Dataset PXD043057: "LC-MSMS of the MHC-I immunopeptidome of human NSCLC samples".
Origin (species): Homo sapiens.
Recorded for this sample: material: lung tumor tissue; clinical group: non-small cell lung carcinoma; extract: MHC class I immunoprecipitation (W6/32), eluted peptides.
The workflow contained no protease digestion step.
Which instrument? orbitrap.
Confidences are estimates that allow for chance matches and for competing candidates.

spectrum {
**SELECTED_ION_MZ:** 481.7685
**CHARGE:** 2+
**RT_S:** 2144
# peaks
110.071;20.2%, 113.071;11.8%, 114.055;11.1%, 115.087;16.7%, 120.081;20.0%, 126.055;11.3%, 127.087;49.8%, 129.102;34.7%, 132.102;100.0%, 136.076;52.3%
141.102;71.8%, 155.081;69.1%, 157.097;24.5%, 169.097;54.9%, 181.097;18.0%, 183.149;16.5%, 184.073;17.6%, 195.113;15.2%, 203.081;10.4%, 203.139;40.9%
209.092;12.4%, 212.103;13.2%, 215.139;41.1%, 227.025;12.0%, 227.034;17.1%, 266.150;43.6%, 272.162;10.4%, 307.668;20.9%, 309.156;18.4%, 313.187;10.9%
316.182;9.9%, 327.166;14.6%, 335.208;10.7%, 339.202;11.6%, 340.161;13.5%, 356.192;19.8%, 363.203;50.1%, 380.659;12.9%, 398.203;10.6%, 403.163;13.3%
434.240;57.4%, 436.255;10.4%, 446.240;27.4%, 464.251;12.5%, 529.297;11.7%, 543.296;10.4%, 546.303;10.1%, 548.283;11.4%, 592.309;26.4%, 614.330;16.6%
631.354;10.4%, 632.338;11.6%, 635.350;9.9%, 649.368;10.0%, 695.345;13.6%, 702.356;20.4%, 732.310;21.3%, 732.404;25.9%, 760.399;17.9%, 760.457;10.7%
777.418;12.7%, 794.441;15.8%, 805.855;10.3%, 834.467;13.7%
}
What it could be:
1) APPPAPTQAL (confident)
Molecular formula: C44H71N11O13; Precursor mass error: -0.9 ppm; Matched intensity: 44%; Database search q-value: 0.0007; Taxon: Homo sapiens; Neutral mass: 961.522 Da; Order taken from the database: A1-P2, P6-T7
Assigned peaks: 132.102 y(1); 203.139 y(2); 529.297 y(5); 794.441 y(8); 169.097 b(2); 266.150 b(3); 363.203 b(4); 434.240 b(5); 632.338 b(7); 760.399 b(8); 313.187 y(3)-H2O; 777.418 y(8)-NH3; 614.330 b(7)-H2O; 141.102 a(2); 335.208 a(4); 732.404 a(8); 309.156 int PTQ-H2O; 327.166 int PTQ; 398.203 int APTQ; 464.251 int PPAPT; 592.309 int PPAPTQ